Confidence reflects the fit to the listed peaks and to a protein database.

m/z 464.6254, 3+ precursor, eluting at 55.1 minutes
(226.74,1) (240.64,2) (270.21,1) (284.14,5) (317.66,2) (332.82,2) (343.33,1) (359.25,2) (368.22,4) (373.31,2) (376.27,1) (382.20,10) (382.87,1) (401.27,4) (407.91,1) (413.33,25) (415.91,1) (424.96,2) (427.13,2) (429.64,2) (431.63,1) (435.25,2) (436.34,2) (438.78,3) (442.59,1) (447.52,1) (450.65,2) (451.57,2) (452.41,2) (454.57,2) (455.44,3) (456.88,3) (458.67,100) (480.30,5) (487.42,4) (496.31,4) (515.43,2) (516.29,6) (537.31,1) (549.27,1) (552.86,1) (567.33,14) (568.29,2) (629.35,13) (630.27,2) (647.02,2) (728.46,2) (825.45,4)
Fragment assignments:
ion	m/z
precursor-H2O 3+	458.67
y(7) 2+	413.33
b(3)	567.33
y(5)	629.35
b(5) 2+	382.20
y(4)	516.29
b(2)	480.30
b(3) 2+	284.14
y(7)	825.45
b(7) 2+	496.31
y(3)	401.27
b(7)-H2O 2+	487.42
y(8) 2+	456.88
b(6) 2+	438.78
y(6)	728.46
b(5)-H2O 2+	373.31
y(5) isotope	630.27
b(3) isotope	568.29
Best candidate: (+229.16)-LHSPVIDLLR 0.99
Modifications: a TMT 6/10/11-plex tag on the N-terminus
Calculated mass: 1390.8499 Da
Intensity explained: 81%
Cleavages seen: 6 of 9
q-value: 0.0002
Organism: Mus musculus
Order taken from the database: L1-H2, L8-R10

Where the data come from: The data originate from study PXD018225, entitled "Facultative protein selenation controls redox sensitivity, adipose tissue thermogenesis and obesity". Species sampled: Mus musculus. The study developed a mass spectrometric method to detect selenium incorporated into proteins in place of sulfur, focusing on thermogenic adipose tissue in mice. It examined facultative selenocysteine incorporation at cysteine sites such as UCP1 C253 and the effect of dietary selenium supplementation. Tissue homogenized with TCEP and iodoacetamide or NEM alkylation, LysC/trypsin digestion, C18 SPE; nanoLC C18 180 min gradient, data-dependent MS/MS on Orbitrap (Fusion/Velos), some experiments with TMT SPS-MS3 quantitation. Peptides were produced with trypsin as the protease. The fragmentation method was CID, and the measurements were made on LTQ Orbitrap Velos. Fragments were measured at unit resolution, so match them within 0.5 m/z.